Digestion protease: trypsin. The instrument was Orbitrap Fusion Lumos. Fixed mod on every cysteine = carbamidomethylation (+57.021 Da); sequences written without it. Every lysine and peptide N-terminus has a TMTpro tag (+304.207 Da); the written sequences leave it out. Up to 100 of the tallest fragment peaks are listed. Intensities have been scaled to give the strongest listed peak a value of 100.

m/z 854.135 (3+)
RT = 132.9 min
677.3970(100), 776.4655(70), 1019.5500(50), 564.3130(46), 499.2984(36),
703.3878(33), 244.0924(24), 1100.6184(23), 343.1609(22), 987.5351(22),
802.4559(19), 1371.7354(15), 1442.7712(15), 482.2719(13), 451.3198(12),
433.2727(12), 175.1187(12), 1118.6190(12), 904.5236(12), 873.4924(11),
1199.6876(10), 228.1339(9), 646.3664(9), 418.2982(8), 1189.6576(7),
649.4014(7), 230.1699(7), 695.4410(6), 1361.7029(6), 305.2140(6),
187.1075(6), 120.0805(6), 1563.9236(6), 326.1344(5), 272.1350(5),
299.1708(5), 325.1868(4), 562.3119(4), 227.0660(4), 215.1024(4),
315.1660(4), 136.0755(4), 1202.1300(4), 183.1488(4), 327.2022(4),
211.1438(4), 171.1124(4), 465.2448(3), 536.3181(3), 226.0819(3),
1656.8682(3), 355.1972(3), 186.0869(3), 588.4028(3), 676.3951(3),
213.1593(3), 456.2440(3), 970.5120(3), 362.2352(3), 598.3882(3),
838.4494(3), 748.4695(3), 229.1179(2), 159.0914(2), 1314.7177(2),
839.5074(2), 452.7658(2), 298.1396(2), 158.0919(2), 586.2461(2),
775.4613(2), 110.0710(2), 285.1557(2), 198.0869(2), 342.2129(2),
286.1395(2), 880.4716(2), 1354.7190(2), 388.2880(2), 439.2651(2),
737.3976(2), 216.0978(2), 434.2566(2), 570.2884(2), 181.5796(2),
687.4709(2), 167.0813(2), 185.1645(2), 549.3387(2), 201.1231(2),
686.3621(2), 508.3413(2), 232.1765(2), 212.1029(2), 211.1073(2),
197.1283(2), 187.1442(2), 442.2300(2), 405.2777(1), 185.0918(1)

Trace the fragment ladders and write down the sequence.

Precursor m/z 854.135, charge 3+, neutral mass 2559.383 Da.

From the C-terminus, the y series, with water plus one proton (19.018) as its origin:
y1 175.1187: +156.1009 = R
y 499.2984: +324.1797 = an unassigned stretch
y 646.3664: +147.0680 = F
y 703.3878: +57.0214 = G
y 802.4559: +99.0681 = V
y 873.4924: +71.0365 = A
y 987.5351: +114.0427 = N
y 1100.6184: +113.0833 = L/I
y 1199.6876: +99.0692 = V
y 1314.7177: +115.0301 = D
y 1371.7354: +57.0177 = G
y 1442.7712: +71.0358 = A
y 1656.8682: +214.0970 = perhaps D + V (order unknown)
From the final y ion to the whole peptide (MH+): 903.52 = an unassigned stretch

b series, read from the N-terminus, beginning at a proton (1.007):
b1 362.2352: +361.2279 = G with the terminal +304.21
b2 433.2727: +71.0375 = A
b3 564.3130: +131.0403 = M
b4 677.3970: +113.0840 = L/I
b5 776.4655: +99.0685 = V
b6 904.5236: +128.0581 = Q
b7 1019.5500: +115.0264 = D
b8 1118.6190: +99.0690 = V
b9 1189.6576: +71.0386 = A
b11 1361.7029: +172.0453 = perhaps D + G (order unknown)

These singly charged ions give only part of the sequence: GAMLVQDVAGDVLNAVGF[324.1797 Da]R. Mass does not tell L from I, so L stands for either.

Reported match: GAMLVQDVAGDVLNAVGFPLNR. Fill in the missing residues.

324.1797 = PLN (calculated 324.180)
Peptide mass: 2559.380 Da (calculated).

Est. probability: 99%
Explained peaks: imm(F) at 120.0805, y1-NH3 at 158.0919, int. VA at 171.1124, y1 at 175.1187, int. PL-CO at 183.1488, int. LV-CO at 185.1645, int. NA at 186.0869, int. DV-CO at 187.1075, int. PL at 211.1438, int. LV at 213.1593, int. DV at 215.1024, int. QD-CO at 216.0978, int. VQ at 228.1339, int. QD at 244.0924, y2-NH3 at 272.1350, int. NAV at 285.1557, int. DVA at 286.1395, int. LNA at 299.1708, cleaved tag at 305.2140, int. PLN at 325.1868, int. VLN at 327.2022, int. VQD at 343.1609, b1 at 362.2352, a2 at 405.2777, b2 at 433.2727, int. VQDV at 442.2300, int. LVQD at 456.2440, y4-NH3 at 482.2719, y4 at 499.2984, a3 at 536.3181, b3 at 564.3130, y5 at 646.3664, a4 at 649.4014, b4 at 677.3970, y6 at 703.3878, a5 at 748.4695, b5 at 776.4655, y7 at 802.4559, y8 at 873.4924, b6 at 904.5236, y9-NH3 at 970.5120, y9 at 987.5351, b7 at 1019.5500, y10 at 1100.6184, b8 at 1118.6190, b9 at 1189.6576, y11 at 1199.6876, y12 at 1314.7177, y13-NH3 at 1354.7190, b11 at 1361.7029, y13 at 1371.7354, y14 at 1442.7712, y16 at 1656.8682